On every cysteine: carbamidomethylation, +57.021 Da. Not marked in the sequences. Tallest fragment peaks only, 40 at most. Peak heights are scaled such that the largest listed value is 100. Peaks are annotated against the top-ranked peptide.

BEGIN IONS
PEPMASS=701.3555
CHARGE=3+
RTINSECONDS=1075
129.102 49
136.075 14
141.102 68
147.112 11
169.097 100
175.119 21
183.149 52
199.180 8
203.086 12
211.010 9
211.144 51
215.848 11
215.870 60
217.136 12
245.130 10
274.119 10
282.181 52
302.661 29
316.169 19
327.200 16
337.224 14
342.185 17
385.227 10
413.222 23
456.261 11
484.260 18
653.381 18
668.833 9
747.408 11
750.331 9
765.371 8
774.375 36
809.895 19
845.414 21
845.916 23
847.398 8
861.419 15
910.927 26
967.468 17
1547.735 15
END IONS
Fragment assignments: 147.112: y1 +K; 1547.735: y12; 774.375: y12²⁺; 809.895: y13²⁺ +A; 845.414: y14²⁺ +A; 910.927: y15²⁺ +M; 967.468: y16²⁺ +L; 169.097: b2 +AP; 282.181: b3 +L; 413.222: b4 +M; 484.260: b5 +A; 129.102: y1-H2O; 765.371: y12-H2O²⁺; 141.102: a2; 385.227: a4; 456.261: a5; 183.149: int(PL-CO); 203.086: int(MA); 211.144: int(PL); 217.136: int(LM-CO); 245.130: int(LM); 274.119: int(MAA); 316.169: int(LMA); 342.185: int(PLM); 845.916: y14²⁺ 13C
Potential peptides:
* APLMAAPDWEEKEM[+15.9949]ALRK: 85%
* something unlisted: 15%
PTMs: oxidation on M14
Mass error: +5.2 ppm
Share of listed intensity explained: 73%
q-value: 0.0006
Organism: Brachypodium distachyon
Observed mass: 2101.045 Da
Order taken from the database: A1-P2, P7-R17

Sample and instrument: Sample from Brachypodium distachyon. Sample conditions: material: leaf; health: healthy; extract: co-immunoprecipitation eluate, in-gel trypsin digest. Digested with trypsin. Fragmentation was carried out by HCD, with Q Exactive HF as the instrument.